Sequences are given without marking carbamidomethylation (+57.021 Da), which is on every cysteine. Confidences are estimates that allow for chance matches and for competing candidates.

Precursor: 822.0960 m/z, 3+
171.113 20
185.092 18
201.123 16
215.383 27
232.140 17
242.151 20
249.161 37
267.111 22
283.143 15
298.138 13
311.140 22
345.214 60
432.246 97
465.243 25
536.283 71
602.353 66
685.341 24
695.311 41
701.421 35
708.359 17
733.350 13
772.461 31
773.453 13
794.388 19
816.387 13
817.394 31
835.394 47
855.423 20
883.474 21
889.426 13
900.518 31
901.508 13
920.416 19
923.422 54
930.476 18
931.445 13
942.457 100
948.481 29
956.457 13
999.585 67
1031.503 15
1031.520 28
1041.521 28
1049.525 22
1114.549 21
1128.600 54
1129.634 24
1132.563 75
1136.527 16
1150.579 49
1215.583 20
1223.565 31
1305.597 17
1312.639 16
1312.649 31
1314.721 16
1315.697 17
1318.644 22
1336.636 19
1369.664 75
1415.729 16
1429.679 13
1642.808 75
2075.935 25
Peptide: HEVVAPDSITTWEVQAVGISPTK
Certainty: 0.99
Other possibilities: none found
Molecular formula: C110H174N28O36 | Mass error: +0.7 ppm | Share of listed intensity explained: 47% | Cleavages seen: 15 of 22 | Neutral mass: 2463.266 Da | Order taken from the database: H1-E2, P6-S8, G18-I19, P21-K23
Peak annotations: 345.214 y3; 432.246 y4; 602.353 y6; 701.421 y7; 772.461 y8; 900.518 y9; 999.585 y10; 1314.721 y12; 267.111 b2; 465.243 b4; 536.283 b5; 835.394 b8; 948.481 b9; 1049.525 b10; 1150.579 b11; 1336.636 b12; 733.350 b13++; 817.394 b8-H2O; 930.476 b9-H2O; 1031.520 b10-H2O; 1132.563 b11-H2O; 1318.644 b12-H2O; 171.113 int(VA); 185.092 int(SP); 201.123 int(SI)

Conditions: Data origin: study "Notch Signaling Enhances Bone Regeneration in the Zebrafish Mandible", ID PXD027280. Biological source: Danio rerio. Conditions of this sample: material: regenerating mandible tissue. Protease used: trypsin. Instrument | Q Exactive HF. Processing: isotope clusters collapsed and converted to charge 1; other peaks left as measured.